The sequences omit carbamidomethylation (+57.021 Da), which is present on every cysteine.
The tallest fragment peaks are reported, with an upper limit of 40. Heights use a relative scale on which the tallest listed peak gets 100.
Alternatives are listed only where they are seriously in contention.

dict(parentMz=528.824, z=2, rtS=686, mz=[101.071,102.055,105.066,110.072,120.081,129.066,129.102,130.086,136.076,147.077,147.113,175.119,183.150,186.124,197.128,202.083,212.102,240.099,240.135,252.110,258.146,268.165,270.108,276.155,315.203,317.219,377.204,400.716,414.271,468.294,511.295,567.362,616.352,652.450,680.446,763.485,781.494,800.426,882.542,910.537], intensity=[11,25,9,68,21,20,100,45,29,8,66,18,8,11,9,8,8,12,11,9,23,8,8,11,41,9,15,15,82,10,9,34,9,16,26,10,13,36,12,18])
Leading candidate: RPTLVITEK
Estimated probability: 99%
PTMs: none | Molecular formula: C47H85N13O14 | Calculated mass: 1055.6339 Da | Bond coverage: 5 of 8 | From protein: T-complex protein 1 subunit gamma (CCT3, P39077) | Residues: 291-299 | Taxon: Saccharomyces cerevisiae | Observed mass: 1055.633 Da | Termini: one end was not made by the enzyme | Order taken from the database: R1-L4
Identified fragments:
* 129.102 = y1-H2O+
* 147.113 = y1+
* 130.086 = y1-NH3+
* 567.362 = b5+
* 680.446 = b6+
* 102.055 = immonium E
* 258.146 = y2-H2O+
* 910.537 = b8+
* 652.450 = a6+
* 377.204 = y3+
* 781.494 = b7+
* 882.542 = a8+
* 276.155 = y2+
* 468.294 = b4+
* 763.485 = b7-H2O+

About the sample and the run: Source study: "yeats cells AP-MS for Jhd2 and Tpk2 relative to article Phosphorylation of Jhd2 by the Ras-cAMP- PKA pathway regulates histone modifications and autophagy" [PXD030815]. The sample is from Saccharomyces cerevisiae. The proteins underwent trypsin digestion. Fragmentation: HCD; instrument: Q Exactive HF.